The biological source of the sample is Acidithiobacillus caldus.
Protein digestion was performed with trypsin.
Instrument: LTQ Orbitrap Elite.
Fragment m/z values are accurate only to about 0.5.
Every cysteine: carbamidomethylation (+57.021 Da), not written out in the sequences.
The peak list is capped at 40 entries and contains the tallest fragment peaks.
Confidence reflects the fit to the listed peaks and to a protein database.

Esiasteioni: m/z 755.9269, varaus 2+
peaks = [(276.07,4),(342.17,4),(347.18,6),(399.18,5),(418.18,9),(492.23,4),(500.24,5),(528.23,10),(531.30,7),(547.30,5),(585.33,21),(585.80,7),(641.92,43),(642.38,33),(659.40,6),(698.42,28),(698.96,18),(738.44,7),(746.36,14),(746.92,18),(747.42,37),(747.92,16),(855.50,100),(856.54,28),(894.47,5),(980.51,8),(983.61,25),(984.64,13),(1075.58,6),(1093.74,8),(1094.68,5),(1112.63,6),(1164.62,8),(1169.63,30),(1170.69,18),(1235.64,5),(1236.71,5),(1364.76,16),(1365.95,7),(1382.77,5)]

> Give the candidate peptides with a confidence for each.
- DILGEKPVQIAAEK, 99%

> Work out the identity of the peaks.
276.07  y2
342.17  b3
347.18  y3
399.18  b4
418.18  y4
492.23  y9^2+
500.24  a5
528.23  b5
531.30  y5
547.30  b10^2+
585.33  y11^2+
641.92  y12^2+
659.40  y6
698.42  y13^2+
746.92  parent-18^2+
855.50  y8
856.54  y8 13C
980.51  b9
983.61  y9
984.64  y9 13C
1075.58  b10-18
1093.74  b10
1112.63  y10
1164.62  b11
1169.63  y11
1170.69  y11 13C
1235.64  b12
1364.76  b13
1365.95  b13 13C

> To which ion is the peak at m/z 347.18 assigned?
Ion y3 is the peak at m/z 347.18: the last 3 residues (AEK), charge 1+.

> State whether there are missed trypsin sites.
No.